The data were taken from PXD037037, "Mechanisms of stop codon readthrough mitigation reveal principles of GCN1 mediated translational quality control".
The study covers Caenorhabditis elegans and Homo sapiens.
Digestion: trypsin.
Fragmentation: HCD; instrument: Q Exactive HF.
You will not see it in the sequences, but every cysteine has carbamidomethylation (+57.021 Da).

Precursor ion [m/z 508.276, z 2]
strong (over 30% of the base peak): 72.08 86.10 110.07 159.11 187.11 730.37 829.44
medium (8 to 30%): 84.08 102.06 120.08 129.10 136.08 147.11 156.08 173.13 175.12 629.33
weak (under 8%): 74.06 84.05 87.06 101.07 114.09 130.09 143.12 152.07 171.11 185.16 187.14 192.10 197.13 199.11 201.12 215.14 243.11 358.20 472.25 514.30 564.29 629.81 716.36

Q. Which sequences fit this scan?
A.
1) SVVTDRPEI: almost certain, 99%

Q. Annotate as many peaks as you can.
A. a(2) (159.11) | imm(L/I) (86.10) | b(2) (187.11) | y(7) (829.44) | imm(V) (72.08) | y(6) (730.37) | int VT-CO (173.13) | y(5) (629.33) | imm(E) (102.06) | int VT (201.12) | y(4) (514.30) | imm(E-H2O) (84.05) | imm(T) (74.06) | int VTDR (472.25) | y(3) (358.20) | y(1)-H2O (114.09)

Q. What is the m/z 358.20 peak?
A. Ion: y(3). m/z: 358.20. Corresponds to the last 3 residues (PEI), charge 1+.